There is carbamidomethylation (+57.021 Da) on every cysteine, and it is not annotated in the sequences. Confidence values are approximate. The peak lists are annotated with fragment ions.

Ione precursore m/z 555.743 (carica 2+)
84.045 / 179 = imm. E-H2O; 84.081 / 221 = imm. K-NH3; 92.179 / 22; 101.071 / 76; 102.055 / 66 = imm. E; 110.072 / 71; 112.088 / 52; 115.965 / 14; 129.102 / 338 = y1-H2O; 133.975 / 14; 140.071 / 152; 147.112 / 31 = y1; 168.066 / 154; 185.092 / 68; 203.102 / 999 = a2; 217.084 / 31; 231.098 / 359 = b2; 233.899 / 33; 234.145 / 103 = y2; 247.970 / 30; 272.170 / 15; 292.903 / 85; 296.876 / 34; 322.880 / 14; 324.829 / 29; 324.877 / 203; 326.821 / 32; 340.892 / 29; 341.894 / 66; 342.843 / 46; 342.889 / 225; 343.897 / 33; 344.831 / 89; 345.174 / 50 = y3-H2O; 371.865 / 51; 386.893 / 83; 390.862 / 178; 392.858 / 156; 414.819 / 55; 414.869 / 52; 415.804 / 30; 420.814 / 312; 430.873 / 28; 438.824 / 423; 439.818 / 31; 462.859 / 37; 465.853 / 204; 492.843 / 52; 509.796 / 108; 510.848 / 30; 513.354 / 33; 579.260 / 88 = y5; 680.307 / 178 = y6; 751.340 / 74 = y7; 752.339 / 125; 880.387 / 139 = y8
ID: TEEATTDESK
Posterior probability: 99%
Modified residues: none
Monoisotopic mass: 1109.4724 Da
Bond coverage: 6 of 9
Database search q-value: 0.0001
Protein match: Signal peptide peptidase (SPP, O81062)
Position in protein: 324-333
Neutral mass: 1109.471 Da

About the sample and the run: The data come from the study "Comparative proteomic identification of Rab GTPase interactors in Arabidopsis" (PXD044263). Biological source: Arabidopsis thaliana. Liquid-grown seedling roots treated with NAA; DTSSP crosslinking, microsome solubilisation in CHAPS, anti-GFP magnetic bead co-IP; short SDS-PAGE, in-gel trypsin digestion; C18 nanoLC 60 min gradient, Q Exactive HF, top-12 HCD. Sample details: strain: Col-0; material: roots; treatment: naphthyl acetic acid; dose: 5 µM; time: 3 days after treatment (17 days growth); medium: 0.3x Murashige and Skoog, 1% sucrose, liquid; extract: anti-GFP co-immunoprecipitation of crosslinked microsomes. Digestion was done with trypsin.